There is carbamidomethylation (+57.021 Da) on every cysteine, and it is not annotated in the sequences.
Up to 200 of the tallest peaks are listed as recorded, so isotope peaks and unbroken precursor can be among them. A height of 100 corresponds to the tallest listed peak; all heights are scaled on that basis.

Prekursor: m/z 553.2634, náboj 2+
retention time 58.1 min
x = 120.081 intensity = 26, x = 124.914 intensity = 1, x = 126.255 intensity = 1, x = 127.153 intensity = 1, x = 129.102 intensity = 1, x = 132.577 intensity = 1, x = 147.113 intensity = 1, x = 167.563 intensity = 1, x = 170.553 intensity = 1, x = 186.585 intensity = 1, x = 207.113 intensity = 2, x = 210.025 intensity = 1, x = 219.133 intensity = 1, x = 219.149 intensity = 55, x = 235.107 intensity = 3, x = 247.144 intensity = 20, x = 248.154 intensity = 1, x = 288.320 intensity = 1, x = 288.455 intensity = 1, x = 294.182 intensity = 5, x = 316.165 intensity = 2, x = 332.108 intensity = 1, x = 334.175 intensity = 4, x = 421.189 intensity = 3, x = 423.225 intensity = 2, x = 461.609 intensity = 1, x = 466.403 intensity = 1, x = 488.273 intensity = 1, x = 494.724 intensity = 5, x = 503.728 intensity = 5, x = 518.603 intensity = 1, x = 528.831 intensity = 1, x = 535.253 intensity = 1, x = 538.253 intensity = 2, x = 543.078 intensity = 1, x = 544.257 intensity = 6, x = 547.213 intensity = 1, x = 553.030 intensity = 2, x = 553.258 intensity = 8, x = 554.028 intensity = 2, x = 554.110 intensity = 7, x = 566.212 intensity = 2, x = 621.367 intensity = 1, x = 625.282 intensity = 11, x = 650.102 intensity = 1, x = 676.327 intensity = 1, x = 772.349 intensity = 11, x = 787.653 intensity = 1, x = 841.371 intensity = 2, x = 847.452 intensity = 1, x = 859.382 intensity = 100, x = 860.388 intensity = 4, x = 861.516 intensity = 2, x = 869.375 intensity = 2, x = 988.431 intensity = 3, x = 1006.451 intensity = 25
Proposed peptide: VFSFSDEFK (99%)
Modifications: none; Elemental formula: C53H72N10O16; Calculated mass: 1104.5128 Da; Intensity explained: 86%; Source protein: Pre-mRNA-splicing factor brr2 (brr2, Q9UT24); Residues: 1055-1063; Organism: Schizosaccharomyces pombe
Interpreted peaks: 147.113 (y1), 294.182 (y2), 423.225 (y3), 538.253 (y4), 625.282 (y5), 772.349 (y6), 859.382 (y7), 1006.451 (y8), 503.728 (y8^2+), 247.144 (b2), 334.175 (b3), 129.102 (y1-18), 841.371 (y7-18), 421.189 (y7-18^2+), 988.431 (y8-18), 494.724 (y8-18^2+), 316.165 (b3-18), 219.149 (a2), 544.257 (prec-18^2+), 207.113 (int(FS-28)), 235.107 (int(FS)), 332.108 (int(SDE)), 120.081 (imm F), 860.388 (y7 iso1)

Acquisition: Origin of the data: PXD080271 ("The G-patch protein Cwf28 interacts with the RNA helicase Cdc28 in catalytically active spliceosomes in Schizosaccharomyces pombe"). The sample was taken from Schizosaccharomyces pombe. Protease: trypsin. Mass spectrometer LTQ Orbitrap Elite, fragmentation HCD.